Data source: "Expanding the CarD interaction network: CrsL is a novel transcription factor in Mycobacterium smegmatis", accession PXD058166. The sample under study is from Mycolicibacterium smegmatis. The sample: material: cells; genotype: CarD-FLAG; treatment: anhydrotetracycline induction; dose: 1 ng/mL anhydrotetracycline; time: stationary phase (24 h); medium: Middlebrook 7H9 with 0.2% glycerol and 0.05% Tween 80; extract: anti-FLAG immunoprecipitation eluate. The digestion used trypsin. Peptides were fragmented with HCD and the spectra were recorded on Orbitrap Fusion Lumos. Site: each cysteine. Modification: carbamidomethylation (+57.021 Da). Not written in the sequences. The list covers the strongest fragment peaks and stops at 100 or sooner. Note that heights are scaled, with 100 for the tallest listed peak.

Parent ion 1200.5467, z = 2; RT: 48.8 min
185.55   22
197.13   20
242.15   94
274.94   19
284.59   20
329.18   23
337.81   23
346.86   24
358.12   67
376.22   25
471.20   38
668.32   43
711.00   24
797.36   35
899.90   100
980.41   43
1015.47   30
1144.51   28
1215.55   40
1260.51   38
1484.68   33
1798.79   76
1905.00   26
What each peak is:
899.90,y16^2+
242.15,b3
1798.79,y16
668.32,y5
1215.55,y10
797.36,y6
1484.68,y13
1015.47,y8
1144.51,y9
376.22,y3
Proposed peptide: GALLSCPCGPATAEFAEEYTQK, good
Molecular formula: C103H158N26O36S2
Mass error: +0.6 ppm
Share of listed intensity explained: 57%
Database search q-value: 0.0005
Measured neutral mass: 2399.079 Da